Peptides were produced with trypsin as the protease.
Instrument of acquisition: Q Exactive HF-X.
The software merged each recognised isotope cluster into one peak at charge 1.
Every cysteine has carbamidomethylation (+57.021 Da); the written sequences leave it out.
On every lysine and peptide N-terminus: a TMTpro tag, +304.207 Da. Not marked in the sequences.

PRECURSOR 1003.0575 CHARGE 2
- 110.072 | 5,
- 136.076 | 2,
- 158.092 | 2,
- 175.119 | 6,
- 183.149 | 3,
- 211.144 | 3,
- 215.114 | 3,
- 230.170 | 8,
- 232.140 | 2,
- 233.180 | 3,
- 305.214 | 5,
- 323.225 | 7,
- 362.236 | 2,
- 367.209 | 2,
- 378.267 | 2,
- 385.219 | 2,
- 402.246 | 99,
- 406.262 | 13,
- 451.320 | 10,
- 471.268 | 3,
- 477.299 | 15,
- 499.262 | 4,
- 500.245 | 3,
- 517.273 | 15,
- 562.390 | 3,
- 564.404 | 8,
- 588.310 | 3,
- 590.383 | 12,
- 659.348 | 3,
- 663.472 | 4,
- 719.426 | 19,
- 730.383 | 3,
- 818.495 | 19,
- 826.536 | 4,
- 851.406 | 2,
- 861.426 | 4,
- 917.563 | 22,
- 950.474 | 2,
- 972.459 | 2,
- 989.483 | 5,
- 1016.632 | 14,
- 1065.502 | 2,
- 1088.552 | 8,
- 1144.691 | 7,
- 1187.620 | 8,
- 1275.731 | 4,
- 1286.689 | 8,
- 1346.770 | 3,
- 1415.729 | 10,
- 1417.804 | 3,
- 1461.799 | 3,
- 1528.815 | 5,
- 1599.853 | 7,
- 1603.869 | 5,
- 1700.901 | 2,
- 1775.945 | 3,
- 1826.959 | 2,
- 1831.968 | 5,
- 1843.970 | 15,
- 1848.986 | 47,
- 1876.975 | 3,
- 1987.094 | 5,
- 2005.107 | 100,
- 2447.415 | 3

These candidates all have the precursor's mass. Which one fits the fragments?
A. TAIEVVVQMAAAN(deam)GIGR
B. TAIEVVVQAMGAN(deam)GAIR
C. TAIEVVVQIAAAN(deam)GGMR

Candidate A. Looking at matched b and y ions, we get 27 for A, 19 for B and 17 for C.

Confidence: 99%
Peak assignments:
175.119 → y_1
232.140 → y_2
402.246 → y_4
517.273 → y_5
588.310 → y_6
659.348 → y_7
730.383 → y_8
861.426 → y_9
989.483 → y_10
1088.552 → y_11
1187.620 → y_12
1286.689 → y_13
1415.729 → y_14
1528.815 → y_15
1599.853 → y_16
406.262 → b_1
477.299 → b_2
590.383 → b_3
719.426 → b_4
818.495 → b_5
917.563 → b_6
1016.632 → b_7
1144.691 → b_8
1275.731 → b_9
1346.770 → b_10
1417.804 → b_11
1603.869 → b_13
158.092 → y_1-NH3
215.114 → y_2-NH3
385.219 → y_4-NH3
500.245 → y_5-NH3
972.459 → y_10-NH3
378.267 → a_1
562.390 → a_3
2005.107 → parent
305.214 → cleaved tag